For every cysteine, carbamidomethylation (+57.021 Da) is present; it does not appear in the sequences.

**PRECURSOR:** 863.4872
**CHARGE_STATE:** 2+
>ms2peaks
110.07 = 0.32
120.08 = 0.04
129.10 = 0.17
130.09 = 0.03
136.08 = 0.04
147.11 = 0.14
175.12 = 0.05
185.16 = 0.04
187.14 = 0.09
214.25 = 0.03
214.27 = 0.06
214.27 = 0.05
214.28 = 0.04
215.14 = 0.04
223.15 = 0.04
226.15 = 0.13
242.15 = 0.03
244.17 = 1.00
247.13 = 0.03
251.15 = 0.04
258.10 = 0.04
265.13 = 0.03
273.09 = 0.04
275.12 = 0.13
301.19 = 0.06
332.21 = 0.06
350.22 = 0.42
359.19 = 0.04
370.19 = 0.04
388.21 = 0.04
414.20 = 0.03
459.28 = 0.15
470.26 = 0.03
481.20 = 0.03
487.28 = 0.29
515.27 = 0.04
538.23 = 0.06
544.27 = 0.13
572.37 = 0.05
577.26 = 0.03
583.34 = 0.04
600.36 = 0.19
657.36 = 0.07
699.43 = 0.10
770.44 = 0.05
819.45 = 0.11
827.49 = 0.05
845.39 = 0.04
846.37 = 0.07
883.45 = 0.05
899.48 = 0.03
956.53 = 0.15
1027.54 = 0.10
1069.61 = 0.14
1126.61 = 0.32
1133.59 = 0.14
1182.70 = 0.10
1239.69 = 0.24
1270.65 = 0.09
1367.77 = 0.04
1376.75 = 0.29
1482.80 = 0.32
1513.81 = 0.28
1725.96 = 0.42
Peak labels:
147.11 y1 +K
244.17 y2 +P
359.19 y3 +D
544.27 y5 +GQ
657.36 y6 +L
770.44 y7 +L
899.48 y8 +E
1027.54 y9 +Q
1126.61 y10 +V
1239.69 y11 +I
1376.75 y12 +H
1513.81 y13 +H
350.22 b3 +IVH
487.28 b4 +H
600.36 b5 +I
699.43 b6 +V
827.49 b7 +Q
956.53 b8 +E
1069.61 b9 +L
1182.70 b10 +L
1367.77 b12 +GQ
1482.80 b13 +D
129.10 y1-H2O
130.09 y1-NH3
226.15 y2-H2O
332.21 b3-H2O
470.26 b8-NH3^2+
583.34 b10-NH3^2+
185.16 a2
459.28 a4
572.37 a5
1725.96 p
223.15 internal-HI-CO
247.13 internal-HH-CO
251.15 internal-HI
275.12 internal-HH
388.21 internal-HHI
414.20 internal-LGQD
110.07 imm H
Top hit: IVHHIVQELLGQDPK
Probability: 99%
PTMs: none
Calculated mass: 1724.9574 Da
Explained intensity: 82%
Bond coverage: 12 of 14
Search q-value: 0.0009
Precursor neutral mass: 1724.960 Da
Order not fixed by the main ion series: I1-V2, G11-Q12

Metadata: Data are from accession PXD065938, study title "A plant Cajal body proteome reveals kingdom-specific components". Sample from Nicotiana benthamiana. Protease: trypsin. These are deconvoluted peaks, so an ion of higher charge, the precursor included, can appear at its 1+ m/z.